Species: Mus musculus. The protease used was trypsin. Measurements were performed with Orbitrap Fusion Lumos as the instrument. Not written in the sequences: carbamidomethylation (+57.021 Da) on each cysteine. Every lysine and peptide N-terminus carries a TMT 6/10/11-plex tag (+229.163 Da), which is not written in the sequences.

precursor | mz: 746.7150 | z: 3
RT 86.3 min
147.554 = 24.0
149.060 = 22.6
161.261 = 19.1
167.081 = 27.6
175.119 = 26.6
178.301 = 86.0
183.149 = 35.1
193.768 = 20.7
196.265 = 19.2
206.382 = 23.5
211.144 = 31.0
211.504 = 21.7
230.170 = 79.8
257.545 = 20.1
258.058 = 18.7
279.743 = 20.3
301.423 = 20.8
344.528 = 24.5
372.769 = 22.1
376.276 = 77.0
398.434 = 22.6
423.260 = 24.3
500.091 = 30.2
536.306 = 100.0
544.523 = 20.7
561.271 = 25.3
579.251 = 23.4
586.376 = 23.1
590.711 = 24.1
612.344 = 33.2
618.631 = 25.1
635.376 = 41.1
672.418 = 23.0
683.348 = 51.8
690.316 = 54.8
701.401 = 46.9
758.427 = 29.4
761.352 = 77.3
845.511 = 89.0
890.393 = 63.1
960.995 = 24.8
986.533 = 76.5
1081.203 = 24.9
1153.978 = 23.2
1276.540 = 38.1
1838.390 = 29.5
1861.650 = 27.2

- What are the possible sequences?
  EDSEAESTESVPLVCK (confident)

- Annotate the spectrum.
  230.170 whole tag
376.276 y1
423.260 y5(2+)
536.306 y2
561.271 b3
635.376 y3
690.316 b4
761.352 b5
845.511 y5
890.393 b6
1276.540 b10-H2O

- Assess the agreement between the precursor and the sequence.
  Theoretical m/z 746.7119; mass error +4.1 ppm.

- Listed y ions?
  y1, y2, y3 and y5.